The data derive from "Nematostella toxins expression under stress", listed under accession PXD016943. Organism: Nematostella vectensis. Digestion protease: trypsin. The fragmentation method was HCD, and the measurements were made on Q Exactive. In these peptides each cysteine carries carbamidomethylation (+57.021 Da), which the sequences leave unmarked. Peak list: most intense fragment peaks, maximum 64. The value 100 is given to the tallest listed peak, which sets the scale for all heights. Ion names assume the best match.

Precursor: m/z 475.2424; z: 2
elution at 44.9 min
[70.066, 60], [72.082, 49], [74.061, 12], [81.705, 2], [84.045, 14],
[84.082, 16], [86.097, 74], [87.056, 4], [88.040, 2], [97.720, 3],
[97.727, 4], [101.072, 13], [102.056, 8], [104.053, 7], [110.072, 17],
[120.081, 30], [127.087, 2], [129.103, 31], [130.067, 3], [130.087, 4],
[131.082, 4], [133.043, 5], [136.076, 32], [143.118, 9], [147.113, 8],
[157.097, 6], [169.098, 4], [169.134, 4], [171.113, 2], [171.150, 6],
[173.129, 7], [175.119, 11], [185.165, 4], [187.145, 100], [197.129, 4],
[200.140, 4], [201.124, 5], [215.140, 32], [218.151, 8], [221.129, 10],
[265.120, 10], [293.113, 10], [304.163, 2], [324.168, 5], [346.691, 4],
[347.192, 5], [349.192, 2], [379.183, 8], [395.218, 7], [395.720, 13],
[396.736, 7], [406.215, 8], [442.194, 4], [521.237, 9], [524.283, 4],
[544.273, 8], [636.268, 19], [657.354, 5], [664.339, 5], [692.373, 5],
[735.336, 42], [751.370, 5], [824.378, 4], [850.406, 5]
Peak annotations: y1 (147.113) | y2 (218.151) | y3 (349.192) | y4 (406.215) | y5 (521.237) | y6 (636.268) | y7 (735.336) | b2 (215.140) | y1-H2O (129.103) | y1-NH3 (130.087) | y2-H2O (200.140) | y2-NH3 (201.124) | b2-H2O (197.129) | a1 (74.061) | a2 (187.145) | immonium V (72.082) | immonium K-NH3 (84.082) | immonium L/I (86.097) | immonium D (88.040) | immonium M (104.053)
Top candidate: TLVDDGMAK (confident)
PTMs: none
Formula: C39H68N10O15S
Calculated monoisotopic mass: 948.4586 Da
Error: +12.2 ppm
Bonds covered: 7 of 8
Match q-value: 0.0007
Protein match: serine--tRNA ligase (NEMVEDRAFT_v1g239510, A7RN37)
Protein's organism: Nematostella vectensis